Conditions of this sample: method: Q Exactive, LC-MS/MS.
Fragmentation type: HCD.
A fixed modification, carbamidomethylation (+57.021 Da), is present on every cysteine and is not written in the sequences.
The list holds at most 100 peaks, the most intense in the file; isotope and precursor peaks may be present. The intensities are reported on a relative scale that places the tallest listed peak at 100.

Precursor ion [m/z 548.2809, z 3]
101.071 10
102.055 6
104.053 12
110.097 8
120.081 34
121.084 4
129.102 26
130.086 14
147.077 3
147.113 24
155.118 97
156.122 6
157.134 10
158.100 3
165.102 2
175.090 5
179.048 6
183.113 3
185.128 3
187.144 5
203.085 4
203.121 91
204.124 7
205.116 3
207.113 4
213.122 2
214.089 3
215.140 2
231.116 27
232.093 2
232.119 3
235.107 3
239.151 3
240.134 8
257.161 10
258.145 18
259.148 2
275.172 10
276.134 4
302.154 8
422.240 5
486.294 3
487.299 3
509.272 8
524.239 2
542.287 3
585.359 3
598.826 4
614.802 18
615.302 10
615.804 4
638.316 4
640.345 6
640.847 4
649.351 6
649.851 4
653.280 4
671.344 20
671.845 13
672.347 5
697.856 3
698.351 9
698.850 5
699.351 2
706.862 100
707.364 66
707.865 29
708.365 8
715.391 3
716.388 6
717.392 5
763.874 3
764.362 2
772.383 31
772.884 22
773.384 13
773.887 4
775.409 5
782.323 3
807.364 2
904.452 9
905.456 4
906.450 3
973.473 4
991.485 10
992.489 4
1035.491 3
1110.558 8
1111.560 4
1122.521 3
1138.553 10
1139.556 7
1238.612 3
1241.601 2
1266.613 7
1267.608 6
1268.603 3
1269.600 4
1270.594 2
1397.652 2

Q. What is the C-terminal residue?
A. Lysine (K)

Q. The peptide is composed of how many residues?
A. It has 14 residues.

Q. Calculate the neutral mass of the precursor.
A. 1641.821 Da, found by subtracting 1.00728 from the m/z and multiplying the difference by 3.

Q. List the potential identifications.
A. VMAIGRTFEESFQK, probability 99%

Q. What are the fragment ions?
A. 147.11 (y1+), 275.17 (y2+), 422.24 (y3+), 509.27 (y4+), 638.32 (y5+), 614.80 (y10++), 671.34 (y11++), 706.86 (y12++), 772.38 (y13++), 231.12 (b2+), 302.15 (b3+), 129.10 (y1-H2O+), 130.09 (y1-NH3+), 257.16 (y2-H2O+), 258.15 (y2-NH3+), 697.86 (y12-H2O++), 698.35 (y12-NH3++), 763.87 (y13-NH3++), 203.12 (a2+), 157.13 (internal AI-CO), 175.09 (internal MA-CO), 185.13 (internal AI), 203.09 (internal MA), 207.11 (internal SF-CO), 235.11 (internal SF), 276.13 (internal FQ), 101.07 (imm(Q)), 102.06 (imm(E)), 104.05 (imm(M)), 120.08 (imm(F)), 121.08 (imm(F) isotope), 204.12 (a2+ isotope), 232.12 (b2+ isotope), 259.15 (y2-NH3+ isotope), 615.30 (y10++ isotope), 615.80 (y10++ 2nd isotope), 671.85 (y11++ isotope), 672.35 (y11++ 2nd isotope), 698.85 (y12-NH3++ isotope), 699.35 (y12-NH3++ 2nd isotope), 707.36 (y12++ isotope), 707.87 (y12++ 2nd isotope), 708.37 (y12++ 3rd isotope), 772.88 (y13++ isotope), 773.38 (y13++ 2nd isotope), 773.89 (y13++ 3rd isotope)

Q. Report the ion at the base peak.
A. m/z 706.862 represents y12++, namely the last 12 residues (AIGRTFEESFQK), charge 2+.

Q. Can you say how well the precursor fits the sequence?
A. Since the calculated m/z is 548.2801, the error works out to +1.5 ppm.

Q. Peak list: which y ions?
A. y1, y2, y3, y4, y5, y10, y11, y12 and y13.